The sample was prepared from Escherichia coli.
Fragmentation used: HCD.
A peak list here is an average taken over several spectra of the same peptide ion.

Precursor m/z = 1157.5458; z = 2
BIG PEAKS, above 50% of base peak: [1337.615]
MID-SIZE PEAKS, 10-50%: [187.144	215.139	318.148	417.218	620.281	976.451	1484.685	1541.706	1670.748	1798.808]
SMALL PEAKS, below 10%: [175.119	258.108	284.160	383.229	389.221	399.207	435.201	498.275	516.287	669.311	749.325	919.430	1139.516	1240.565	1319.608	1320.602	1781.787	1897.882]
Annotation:
* 175.119 = y1
* 435.201 = y3
* 620.281 = y6
* 749.325 = y7
* 919.430 = y9
* 976.451 = y10
* 1139.516 = y11
* 1240.565 = y12
* 1337.615 = y13
* 669.311 = y13^2
* 1484.685 = y14
* 1541.706 = y15
* 1670.748 = y16
* 1798.808 = y17
* 1897.882 = y18
* 215.139 = b2
* 318.148 = b3
* 417.218 = b4
* 516.287 = b5
* 1319.608 = y13-18
* 1781.787 = y17-17
* 399.207 = b4-18
* 498.275 = b5-18
* 187.144 = a2
* 389.221 = a4
* 258.108 = int QE
* 1320.602 = y13-18 isotope
Hits:
#1 TLCVVQEGFPTYGGLEGGAMER (high, 99%)
Mods: none
Chemical formula: C100H156N26O33S2
Intensity explained: 98%
Backbone bonds with an ion: 16 of 21
From protein: Tryptophanase (tnaA, P0A853)
Location: 296-317
Taxon: Escherichia coli